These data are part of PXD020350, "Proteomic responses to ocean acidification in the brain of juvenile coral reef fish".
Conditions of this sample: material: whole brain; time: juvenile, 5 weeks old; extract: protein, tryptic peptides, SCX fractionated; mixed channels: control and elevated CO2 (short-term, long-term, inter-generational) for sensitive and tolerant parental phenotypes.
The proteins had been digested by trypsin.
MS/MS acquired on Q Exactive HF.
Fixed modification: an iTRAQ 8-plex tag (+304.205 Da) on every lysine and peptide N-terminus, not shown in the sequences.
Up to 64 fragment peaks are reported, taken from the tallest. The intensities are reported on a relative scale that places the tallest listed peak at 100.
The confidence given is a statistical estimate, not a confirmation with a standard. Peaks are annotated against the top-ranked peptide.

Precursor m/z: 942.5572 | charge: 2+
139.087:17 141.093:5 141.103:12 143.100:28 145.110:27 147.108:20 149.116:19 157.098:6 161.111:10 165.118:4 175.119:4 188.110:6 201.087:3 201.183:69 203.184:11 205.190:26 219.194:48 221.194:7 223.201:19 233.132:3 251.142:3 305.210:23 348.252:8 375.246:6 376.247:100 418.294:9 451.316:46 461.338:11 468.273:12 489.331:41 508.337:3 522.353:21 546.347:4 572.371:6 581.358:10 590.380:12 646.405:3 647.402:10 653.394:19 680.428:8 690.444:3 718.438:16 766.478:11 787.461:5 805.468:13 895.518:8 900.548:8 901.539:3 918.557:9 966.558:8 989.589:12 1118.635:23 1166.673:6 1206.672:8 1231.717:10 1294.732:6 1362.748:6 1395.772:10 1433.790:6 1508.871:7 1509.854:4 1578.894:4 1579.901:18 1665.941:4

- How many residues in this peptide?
  13 residues.

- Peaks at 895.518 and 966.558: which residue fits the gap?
  The spacing of 71.040 matches alanine (A), whose residue mass is 71.037.

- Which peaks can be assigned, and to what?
  451.316 y1
522.353 y2
653.394 y3
766.478 y4
895.518 y5
966.558 y6
1166.673 y8
1294.732 y10
1395.772 y11
1508.871 y12
376.247 b1
489.331 b2
590.380 b3
647.402 b4
718.438 b5
805.468 b6
918.557 b7
989.589 b8
1118.635 b9
1231.717 b10
1362.748 b11
1433.790 b12
572.371 b3-H2O
787.461 b6-H2O
900.548 b7-H2O
348.252 a1
461.338 a2
690.444 a5
201.087 internal-AE
305.210 tag ion

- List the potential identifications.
  AITGASLAEIMAK
Probability: 99%

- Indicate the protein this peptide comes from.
  Large ribosomal subunit protein eL24 (A0A3Q1GCE7), residues 81 to 93 (shared; other genes: 1).

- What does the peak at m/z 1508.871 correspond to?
  The peak at m/z 1508.871 belongs to y12, i.e. the last 12 residues (ITGASLAEIMAK), charge 1+.

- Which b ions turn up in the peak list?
  b1, b2, b3, b4, b5, b6, b7, b8, b9, b10, b11 and b12.